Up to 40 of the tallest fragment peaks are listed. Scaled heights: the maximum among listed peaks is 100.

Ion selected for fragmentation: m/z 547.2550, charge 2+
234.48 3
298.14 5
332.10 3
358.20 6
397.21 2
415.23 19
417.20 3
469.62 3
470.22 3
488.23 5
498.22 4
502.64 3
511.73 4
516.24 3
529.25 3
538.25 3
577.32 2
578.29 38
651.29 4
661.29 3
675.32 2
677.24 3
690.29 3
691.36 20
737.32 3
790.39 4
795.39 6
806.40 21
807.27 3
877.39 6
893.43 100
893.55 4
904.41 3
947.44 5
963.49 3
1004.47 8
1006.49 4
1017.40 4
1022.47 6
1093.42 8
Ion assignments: 358.20 is y3, 397.21 is y4-H2O, 415.23 is y4, 498.22 is b5-H2O, 511.73 is y9^2, 538.25 is precursor-H2O^2, 578.29 is y5, 661.29 is b6-H2O, 691.36 is y6, 806.40 is y7, 893.43 is y8, 1004.47 is y9-H2O, 1022.47 is y9
Proposed sequence: AESDLYGPNK (prob. 0.99)
Formula: C47H72N12O18
Explained intensity: 70%
Protein's organism: Periconia digitata
Precursor neutral mass: 1092.495 Da

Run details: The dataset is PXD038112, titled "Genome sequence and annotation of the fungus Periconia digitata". The biological material was derived from Periconia digitata. Experimental condition: strain: Y3 (CNCM I-4278); material: mycelium. The digesting enzyme was trypsin. Acquisition instrument: timsTOF Pro.